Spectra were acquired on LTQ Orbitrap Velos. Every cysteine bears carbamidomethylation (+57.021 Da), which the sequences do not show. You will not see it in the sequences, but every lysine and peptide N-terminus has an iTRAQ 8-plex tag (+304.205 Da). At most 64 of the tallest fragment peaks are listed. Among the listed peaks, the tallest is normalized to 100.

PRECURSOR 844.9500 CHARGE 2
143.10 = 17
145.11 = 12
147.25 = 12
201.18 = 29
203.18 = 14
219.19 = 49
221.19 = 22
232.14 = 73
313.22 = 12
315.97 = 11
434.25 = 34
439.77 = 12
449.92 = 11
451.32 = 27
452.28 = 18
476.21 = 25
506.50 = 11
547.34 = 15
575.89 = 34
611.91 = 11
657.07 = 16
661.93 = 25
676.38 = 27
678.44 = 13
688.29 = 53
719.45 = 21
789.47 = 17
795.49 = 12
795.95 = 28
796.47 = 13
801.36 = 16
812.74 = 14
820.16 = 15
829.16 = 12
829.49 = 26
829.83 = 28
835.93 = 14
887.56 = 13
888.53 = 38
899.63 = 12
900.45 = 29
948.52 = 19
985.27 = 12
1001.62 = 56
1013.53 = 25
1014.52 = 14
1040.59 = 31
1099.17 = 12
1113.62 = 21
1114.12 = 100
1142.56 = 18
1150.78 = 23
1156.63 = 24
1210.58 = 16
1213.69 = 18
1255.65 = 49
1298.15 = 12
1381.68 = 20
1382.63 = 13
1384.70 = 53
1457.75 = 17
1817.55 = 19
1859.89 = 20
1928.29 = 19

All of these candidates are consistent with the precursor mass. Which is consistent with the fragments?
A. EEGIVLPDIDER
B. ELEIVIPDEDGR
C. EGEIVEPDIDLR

B, sequence ELEIVIPDEDGR. How many b and y ions does each candidate match? 2 for A, 16 for B and 2 for C.

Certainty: high, 99%
Fragment annotation: 232.14 y2 | 1001.62 b6 | 688.29 y6 | 1255.65 y11 | 888.53 b5 | 434.25 b1 | 900.45 y8 | 676.38 b3 | 476.21 y4 | 1013.53 y9 | 1213.69 b8 | 1142.56 y10 | 1457.75 b10 | 789.47 b4 | 801.36 y7 | 547.34 b2 | 835.93 prec-H2O(2+) | 1014.52 y9 M+1